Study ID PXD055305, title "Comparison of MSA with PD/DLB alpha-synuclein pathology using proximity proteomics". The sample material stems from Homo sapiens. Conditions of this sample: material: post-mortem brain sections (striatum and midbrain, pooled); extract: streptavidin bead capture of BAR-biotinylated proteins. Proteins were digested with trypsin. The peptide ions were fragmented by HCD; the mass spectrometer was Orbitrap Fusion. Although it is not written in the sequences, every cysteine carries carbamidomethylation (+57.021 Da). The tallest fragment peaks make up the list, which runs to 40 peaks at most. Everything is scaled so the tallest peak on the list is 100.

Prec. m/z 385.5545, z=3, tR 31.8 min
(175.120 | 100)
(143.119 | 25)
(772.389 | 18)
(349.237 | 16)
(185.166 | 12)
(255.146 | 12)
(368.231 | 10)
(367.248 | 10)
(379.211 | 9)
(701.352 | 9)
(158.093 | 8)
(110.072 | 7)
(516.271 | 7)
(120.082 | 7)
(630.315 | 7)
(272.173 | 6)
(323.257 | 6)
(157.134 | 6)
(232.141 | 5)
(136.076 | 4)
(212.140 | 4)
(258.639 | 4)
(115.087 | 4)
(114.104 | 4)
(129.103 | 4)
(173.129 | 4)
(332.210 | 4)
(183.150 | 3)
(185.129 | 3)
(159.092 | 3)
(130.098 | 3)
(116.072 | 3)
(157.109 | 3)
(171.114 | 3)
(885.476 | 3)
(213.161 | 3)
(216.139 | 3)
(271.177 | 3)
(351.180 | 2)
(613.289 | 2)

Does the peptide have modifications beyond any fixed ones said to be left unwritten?
No, there is none to report.

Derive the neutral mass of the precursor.
1153.642 Da, from (m/z − 1.00728) × 3.

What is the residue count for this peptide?
The peptide is 11 residues long.

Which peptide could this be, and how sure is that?
AVVLAANHFGR (99%)

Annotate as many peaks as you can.
110.072  imm H
120.082  imm F
143.119  a2
157.109  y1-H2O
157.134  int. LA-CO
158.093  y1-NH3
171.114  b2
175.120  y1
185.129  int. LA
185.166  int. VL-CO
213.161  int. VL
232.141  y2
258.639  y4++
351.180  y6++
379.211  y3
516.271  y4
613.289  y5-NH3
630.315  y5
701.352  y6
772.389  y7
885.476  y8

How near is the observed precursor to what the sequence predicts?
The theoretical value, m/z 385.5525, yields a relative error of +5.2 ppm.

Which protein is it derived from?
NAD(P) transhydrogenase, mitochondrial (NNT, Q13423), residues 203 to 213.

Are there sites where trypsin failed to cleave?
Zero missed sites.